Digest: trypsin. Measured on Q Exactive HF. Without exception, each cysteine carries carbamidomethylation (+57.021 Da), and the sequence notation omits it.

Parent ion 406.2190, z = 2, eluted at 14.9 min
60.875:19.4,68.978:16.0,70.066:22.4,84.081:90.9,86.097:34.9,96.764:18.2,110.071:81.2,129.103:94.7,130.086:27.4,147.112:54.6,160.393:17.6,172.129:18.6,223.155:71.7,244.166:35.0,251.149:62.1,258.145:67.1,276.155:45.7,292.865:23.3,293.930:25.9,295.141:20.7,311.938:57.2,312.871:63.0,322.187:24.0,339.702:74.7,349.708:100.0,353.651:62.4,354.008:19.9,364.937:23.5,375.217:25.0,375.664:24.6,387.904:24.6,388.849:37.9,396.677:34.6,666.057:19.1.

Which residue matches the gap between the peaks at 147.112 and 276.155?
Spacing 129.043 -> glutamate (E), residue mass 129.043.

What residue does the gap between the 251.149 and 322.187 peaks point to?
The separation is 71.038, consistent with alanine (A) at residue mass 71.037.

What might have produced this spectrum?
HLAVDEK
Estimated confidence: fairly high

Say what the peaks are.
147.112: y1
276.155: y2
251.149: b2
322.187: b3
129.103: y1-H2O
130.086: y1-NH3
258.145: y2-H2O
223.155: a2
84.081: imm K-NH3
86.097: imm L/I
110.071: imm H